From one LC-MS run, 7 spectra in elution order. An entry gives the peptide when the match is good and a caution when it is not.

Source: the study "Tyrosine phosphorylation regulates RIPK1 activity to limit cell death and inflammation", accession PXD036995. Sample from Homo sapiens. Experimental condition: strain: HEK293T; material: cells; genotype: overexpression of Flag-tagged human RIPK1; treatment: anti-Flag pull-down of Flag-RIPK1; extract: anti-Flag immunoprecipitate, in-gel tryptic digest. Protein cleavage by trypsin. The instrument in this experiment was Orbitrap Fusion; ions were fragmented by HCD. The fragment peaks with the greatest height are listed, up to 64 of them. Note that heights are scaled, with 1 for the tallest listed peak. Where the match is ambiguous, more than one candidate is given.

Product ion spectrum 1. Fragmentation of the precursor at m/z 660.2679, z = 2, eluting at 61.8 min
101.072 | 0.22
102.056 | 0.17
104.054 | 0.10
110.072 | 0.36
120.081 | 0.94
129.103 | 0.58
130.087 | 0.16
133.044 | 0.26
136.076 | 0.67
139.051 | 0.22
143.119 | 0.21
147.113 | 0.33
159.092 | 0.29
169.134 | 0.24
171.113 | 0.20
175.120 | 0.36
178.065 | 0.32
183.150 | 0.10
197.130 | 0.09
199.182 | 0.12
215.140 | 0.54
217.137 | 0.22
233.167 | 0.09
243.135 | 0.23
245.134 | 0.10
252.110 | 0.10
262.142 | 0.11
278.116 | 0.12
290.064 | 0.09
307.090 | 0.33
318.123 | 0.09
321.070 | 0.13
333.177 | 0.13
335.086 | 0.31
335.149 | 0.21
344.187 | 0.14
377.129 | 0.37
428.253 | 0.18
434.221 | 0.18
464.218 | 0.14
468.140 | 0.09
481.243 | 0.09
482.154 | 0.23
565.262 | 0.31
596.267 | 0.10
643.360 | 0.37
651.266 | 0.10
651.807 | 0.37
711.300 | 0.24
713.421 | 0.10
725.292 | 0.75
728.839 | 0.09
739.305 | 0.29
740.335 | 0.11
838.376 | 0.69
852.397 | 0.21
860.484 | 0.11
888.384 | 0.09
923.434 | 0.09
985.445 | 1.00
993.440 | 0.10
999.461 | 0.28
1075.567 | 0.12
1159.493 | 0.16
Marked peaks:
| m/z | ion |
|---|---|
| 985.445 | y7 |
| 120.081 | imm. F |
| 725.292 | y5 |
| 838.376 | y6 |
| 175.120 | y1 |
| 307.090 | a2 |
| 335.086 | b2 |
| 565.262 | y4 |
| 133.044 | a1 |
| 482.154 | b3 |
| 335.149 | y2 |
| 434.221 | y3 |
| 1159.493 | y8 |
| 651.266 | precursor-18^2 |
| 104.054 | imm. M |
| 318.123 | y2-17 |
Match: C(+57.02)C(+71.04)FLC(+57.02)MVC(+57.02)R
Confidence in the match: 90%
Matched intensity: 38%; Residues the ladder does not order: none

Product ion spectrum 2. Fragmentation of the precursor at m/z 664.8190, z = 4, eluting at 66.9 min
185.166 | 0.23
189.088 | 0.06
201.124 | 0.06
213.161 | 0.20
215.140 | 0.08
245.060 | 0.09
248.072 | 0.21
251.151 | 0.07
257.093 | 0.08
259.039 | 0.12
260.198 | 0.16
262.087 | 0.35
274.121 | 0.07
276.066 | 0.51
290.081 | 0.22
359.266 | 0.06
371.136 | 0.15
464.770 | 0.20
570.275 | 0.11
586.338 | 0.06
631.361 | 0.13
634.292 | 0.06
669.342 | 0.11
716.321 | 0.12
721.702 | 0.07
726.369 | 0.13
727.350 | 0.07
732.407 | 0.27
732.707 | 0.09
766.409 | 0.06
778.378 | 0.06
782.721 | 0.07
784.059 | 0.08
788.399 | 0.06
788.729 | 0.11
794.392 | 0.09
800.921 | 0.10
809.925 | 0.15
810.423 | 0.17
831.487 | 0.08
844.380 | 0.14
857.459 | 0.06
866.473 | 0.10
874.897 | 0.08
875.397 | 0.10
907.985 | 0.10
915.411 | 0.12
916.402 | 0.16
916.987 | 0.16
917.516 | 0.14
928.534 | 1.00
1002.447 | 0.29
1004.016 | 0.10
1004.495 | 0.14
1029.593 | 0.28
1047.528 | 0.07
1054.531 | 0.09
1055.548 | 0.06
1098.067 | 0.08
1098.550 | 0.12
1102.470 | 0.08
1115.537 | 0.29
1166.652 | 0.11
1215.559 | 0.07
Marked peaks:
| m/z | ion |
|---|---|
| 928.534 | y8 |
| 276.066 | b2 |
| 1029.593 | y9 |
| 732.407 | y6 |
| 185.166 | VL-28 internal |
| 248.072 | a2 |
| 464.770 | y8^2 |
| 213.161 | VL internal |
| 810.423 | y14^2 iso1 |
| 260.198 | y2 |
| 916.987 | y16^2 |
| 809.925 | y14^2 |
| 631.361 | y11-18^2 |
| 1166.652 | y10 |
| 669.342 | PVNMQV internal |
| 570.275 | PVNMQ internal |
| 800.921 | y14-18^2 |
| 1004.016 | y17^2 |
| 866.473 | y15^2 |
| 907.985 | y16-18^2 |
| 1054.531 | y18^2 |
| 794.392 | y20^3 |
| 215.140 | TL internal |
| 831.487 | y7 |
| 1098.067 | y19^2 |
| 274.121 | WS internal |
| 251.151 | IH internal |
| 359.266 | y3 |
| 766.409 | y13^2 |
| 857.459 | y15-18^2 |
| 189.088 | ST internal |
| 201.124 | LS internal |
Match: DC(+57.02)WSTC(+71.04)TLSHDIHTPVNMQVLK
Confidence in the match: 90%
Matched intensity: 58%; Residues the ladder does not order: D1-C2, H10-I12, N17-Q19, L21-K22

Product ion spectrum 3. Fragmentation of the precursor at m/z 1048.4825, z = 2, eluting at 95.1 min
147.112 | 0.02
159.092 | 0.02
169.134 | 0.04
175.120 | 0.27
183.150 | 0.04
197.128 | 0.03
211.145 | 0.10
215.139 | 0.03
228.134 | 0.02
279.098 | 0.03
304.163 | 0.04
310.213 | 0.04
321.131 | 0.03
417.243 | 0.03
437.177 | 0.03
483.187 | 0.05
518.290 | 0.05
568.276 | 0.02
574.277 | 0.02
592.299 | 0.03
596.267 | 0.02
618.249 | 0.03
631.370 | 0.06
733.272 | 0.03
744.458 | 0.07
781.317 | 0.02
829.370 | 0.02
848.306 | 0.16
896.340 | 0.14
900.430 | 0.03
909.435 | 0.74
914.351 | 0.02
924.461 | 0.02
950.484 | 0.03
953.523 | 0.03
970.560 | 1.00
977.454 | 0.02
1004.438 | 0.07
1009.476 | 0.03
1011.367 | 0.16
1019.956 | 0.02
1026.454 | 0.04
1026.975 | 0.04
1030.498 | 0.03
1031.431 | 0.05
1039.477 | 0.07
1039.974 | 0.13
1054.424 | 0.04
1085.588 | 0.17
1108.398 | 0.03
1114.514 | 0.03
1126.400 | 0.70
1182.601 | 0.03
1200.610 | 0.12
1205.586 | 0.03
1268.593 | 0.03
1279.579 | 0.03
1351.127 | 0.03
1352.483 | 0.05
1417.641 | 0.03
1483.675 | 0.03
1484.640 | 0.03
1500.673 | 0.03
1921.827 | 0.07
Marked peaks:
| m/z | ion |
|---|---|
| 970.560 | y8 |
| 909.435 | y15^2 |
| 1126.400 | b9 |
| 175.120 | y1 |
| 1085.588 | y9 |
| 1011.367 | b8 |
| 896.340 | b7 |
| 1039.974 | precursor-17^2 |
| 1200.610 | y10 |
| 1039.477 | precursor-18^2 |
| 744.458 | y6 |
| 1921.827 | b16 |
| 631.370 | y5 |
| 518.290 | y4 |
| 1352.483 | b11 |
| 483.187 | b4 |
| 304.163 | y2 |
| 279.098 | b2 |
| 900.430 | y15-18^2 |
| 1108.398 | b9-18 |
| 417.243 | y3 |
| 215.139 | IT internal |
| 1483.675 | y12-17 |
| 1182.601 | y10-18 |
| 197.128 | IT-18 internal |
| 953.523 | y8-17 |
| 592.299 | y10-17^2 |
| 1500.673 | y12 |
| 568.276 | a5 |
| 596.267 | b5 |
Match: YDFGIYDDDPEIITLER + a sodium ion in place of a proton (+21.982 Da) (site open)
Confidence in the match: 90%

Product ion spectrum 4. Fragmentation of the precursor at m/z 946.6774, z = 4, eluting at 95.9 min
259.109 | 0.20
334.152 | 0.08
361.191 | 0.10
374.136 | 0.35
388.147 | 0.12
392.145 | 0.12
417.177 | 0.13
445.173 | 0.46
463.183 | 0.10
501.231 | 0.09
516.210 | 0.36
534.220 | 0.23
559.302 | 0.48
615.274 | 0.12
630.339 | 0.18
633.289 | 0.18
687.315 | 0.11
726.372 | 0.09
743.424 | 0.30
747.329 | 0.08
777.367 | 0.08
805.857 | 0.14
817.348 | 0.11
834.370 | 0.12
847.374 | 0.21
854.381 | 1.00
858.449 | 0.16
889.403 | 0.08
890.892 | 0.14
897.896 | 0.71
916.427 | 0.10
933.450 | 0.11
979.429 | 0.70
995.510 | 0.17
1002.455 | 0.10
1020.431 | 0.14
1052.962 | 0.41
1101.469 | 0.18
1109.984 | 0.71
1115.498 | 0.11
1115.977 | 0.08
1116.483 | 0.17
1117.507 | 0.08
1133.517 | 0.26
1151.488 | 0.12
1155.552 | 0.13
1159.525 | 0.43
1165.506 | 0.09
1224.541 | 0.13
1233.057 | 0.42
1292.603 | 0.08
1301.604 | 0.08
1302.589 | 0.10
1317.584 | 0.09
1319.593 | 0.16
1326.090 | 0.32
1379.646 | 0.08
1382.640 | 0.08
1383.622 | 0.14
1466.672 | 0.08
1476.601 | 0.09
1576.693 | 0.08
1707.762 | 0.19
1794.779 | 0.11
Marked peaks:
| m/z | ion |
|---|---|
| 854.381 | y14^2 |
| 1109.984 | y18^2 |
| 897.896 | y15^2 |
| 979.429 | y16^2 |
| 559.302 | y4 |
| 445.173 | b4-18 |
| 1159.525 | y19^2 |
| 1233.057 | y20^2 |
| 1052.962 | y17^2 |
| 516.210 | b5-18 |
| 374.136 | b3-18 |
| 1326.090 | y21^2 |
| 743.424 | y6 |
| 1133.517 | b11 |
| 534.220 | b5 |
| 259.109 | b2-18 |
| 1707.762 | y14 |
| 630.339 | y5 |
| 633.289 | b6 |
| 1101.469 | y18-17^2 |
| 995.510 | y8 |
| 1116.483 | b11-17 |
| 858.449 | y7 |
| 1319.593 | b12 |
| 1020.431 | b10 |
| 805.857 | y13^2 |
| 1155.552 | y9 |
| 1224.541 | y20-17^2 |
| 388.147 | NSGE internal |
| 615.274 | b6-18 |
| 834.370 | b8 |
| 392.145 | b3 |
| 1115.498 | b11-18 |
| 817.348 | b8-17 |
| 1794.779 | y15 |
| 463.183 | b4 |
| 361.191 | FVN internal |
| 1317.584 | y21-17^2 |
| 1292.603 | y10 |
| 1466.672 | b13 |
| 1382.640 | y22^2 |
| 1301.604 | b12-18 |
| 747.329 | b7 |
| 1379.646 | y11 |
Match: EFDAAVNSGELWFVNFYSPGC(+71.04)SHC(+57.02)HDLAPTWR
Confidence in the match: 70%

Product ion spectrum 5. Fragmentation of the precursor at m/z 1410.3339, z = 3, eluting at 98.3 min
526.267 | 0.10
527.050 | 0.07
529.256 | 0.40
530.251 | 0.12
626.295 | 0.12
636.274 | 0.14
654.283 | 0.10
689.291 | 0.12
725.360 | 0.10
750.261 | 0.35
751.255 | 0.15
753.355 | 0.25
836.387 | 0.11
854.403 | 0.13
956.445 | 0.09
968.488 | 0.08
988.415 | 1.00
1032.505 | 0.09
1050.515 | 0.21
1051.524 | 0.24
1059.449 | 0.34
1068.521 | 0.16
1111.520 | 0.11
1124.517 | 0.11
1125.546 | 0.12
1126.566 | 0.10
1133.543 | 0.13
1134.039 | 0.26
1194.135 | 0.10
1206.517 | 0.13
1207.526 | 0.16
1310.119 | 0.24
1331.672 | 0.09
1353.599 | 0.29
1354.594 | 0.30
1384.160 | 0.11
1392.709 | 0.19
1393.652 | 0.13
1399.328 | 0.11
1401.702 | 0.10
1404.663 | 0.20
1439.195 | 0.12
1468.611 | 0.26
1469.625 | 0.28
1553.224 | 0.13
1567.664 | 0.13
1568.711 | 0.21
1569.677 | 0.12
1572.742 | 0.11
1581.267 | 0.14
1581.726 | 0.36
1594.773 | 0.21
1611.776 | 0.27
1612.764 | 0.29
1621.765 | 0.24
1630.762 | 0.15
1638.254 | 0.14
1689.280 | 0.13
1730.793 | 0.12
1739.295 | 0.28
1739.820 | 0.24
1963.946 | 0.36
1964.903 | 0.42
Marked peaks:
| m/z | ion |
|---|---|
| 988.415 | y7 |
| 529.256 | y4 |
| 1059.449 | y8 |
| 1354.594 | y10 iso1 |
| 1353.599 | y10 |
| 1612.764 | b29-17^2 |
| 1469.625 | y11 iso1 |
| 1611.776 | b15 |
| 1468.611 | y11 |
| 1134.039 | b21^2 iso1 |
| 753.355 | b7 |
| 1051.524 | b10-17 |
| 1050.515 | b10-18 |
| 1594.773 | b15-17 |
| 1404.663 | precursor-17^3 |
| 1068.521 | b10 |
| 1207.526 | y9 iso1 |
| 636.274 | b6-18 |
| 1206.517 | y9 |
| 854.403 | b8 |
| 1133.543 | b21^2 |
| 1567.664 | y12 |
| 1125.546 | b11 |
| 689.291 | y5 |
| 836.387 | b8-18 |
| 526.267 | EPWL internal |
| 654.283 | b6 |
| 725.360 | a7 |
Match: ESVNSHVTTLGPQNFPANDKEPWLVDFFAPW(+15.99)C(+57.02)PPC(+57.02)R
Confidence in the match: 35%
Alternatives: ESVNSHVTTLGPQNFPANDKEPWLVDFFAP(+15.99)WC(+57.02)PPC(+57.02)R 5%
Too few site-determining ions to place the modification firmly.

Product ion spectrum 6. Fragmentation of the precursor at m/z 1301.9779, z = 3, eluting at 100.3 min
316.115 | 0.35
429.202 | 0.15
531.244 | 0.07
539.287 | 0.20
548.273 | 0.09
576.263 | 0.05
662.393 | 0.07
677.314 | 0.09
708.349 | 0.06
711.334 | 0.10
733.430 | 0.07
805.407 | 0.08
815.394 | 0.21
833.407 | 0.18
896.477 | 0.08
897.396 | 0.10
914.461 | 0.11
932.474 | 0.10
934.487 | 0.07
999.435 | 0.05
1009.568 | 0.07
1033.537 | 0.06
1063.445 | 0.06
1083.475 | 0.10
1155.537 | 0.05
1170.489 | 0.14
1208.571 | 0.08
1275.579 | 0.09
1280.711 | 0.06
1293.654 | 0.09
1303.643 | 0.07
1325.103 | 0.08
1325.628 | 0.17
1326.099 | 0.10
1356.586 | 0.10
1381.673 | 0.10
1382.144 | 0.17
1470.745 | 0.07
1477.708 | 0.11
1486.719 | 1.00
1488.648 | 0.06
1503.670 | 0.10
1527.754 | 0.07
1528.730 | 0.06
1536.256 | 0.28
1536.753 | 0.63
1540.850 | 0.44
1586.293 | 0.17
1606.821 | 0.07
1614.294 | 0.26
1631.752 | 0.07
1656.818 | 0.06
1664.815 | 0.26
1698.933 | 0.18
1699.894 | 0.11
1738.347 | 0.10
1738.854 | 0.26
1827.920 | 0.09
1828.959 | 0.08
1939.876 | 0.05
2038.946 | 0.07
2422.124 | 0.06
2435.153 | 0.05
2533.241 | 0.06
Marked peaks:
| m/z | ion |
|---|---|
| 1486.719 | y29^2 |
| 1536.753 | y30^2 iso1 |
| 316.115 | b3 |
| 1536.256 | y30^2 |
| 1614.294 | y32^2 |
| 1664.815 | y33^2 |
| 1738.854 | y34^2 iso1 |
| 815.394 | b8-18 |
| 539.287 | y5 |
| 833.407 | b8 |
| 429.202 | b4 |
| 1170.489 | y12 |
| 1477.708 | y29-18^2 |
| 914.461 | b9-18 |
| 897.396 | y9 |
| 932.474 | b9 |
| 1381.673 | y27^2 |
| 711.334 | y7 |
| 1083.475 | y11 |
| 1503.670 | y15 |
| 1738.347 | y34^2 |
| 1356.586 | y14 |
| 677.314 | b6 |
| 1275.579 | y25^2 |
| 548.273 | a5 |
| 1325.103 | y26^2 |
| 805.407 | a8 |
| 1527.754 | y30-17^2 |
| 2038.946 | y20 |
| 1631.752 | y16 |
| 1939.876 | y19 |
| 576.263 | b5 |
Match: GEELFTGVVPILVELD(-18.01)GDVNGHKFSVSGEGEGDATYGK
Confidence in the match: 35%
Alternatives: GEELFTGVVPILVELDGD(-18.01)VNGHKFSVSGEGEGDATYGK 35%; GEELFTGVVPILVE(-18.01)LDGDVNGHKFSVSGEGEGDATYGK 20%
Too few site-determining ions to place the modification firmly.

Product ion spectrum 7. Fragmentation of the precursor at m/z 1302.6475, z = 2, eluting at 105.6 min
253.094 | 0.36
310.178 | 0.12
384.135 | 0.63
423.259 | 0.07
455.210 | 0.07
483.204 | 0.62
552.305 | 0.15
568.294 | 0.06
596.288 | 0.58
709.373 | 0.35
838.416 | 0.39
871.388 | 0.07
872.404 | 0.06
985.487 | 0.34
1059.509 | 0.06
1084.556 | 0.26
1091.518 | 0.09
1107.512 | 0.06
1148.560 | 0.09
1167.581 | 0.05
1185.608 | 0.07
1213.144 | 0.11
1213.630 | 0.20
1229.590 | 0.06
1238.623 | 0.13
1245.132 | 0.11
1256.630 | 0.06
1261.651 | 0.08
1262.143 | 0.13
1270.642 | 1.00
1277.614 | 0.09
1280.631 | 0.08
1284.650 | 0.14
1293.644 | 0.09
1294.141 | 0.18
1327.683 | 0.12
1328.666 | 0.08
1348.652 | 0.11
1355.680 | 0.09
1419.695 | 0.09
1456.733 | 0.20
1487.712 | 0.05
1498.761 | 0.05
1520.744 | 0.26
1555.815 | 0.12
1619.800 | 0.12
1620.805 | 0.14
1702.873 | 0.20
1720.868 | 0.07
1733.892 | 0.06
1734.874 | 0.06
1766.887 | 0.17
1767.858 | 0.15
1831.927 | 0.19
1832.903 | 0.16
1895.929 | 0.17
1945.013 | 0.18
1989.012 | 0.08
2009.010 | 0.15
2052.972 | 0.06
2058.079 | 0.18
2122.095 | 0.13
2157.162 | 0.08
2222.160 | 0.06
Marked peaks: -
Match: no reliable match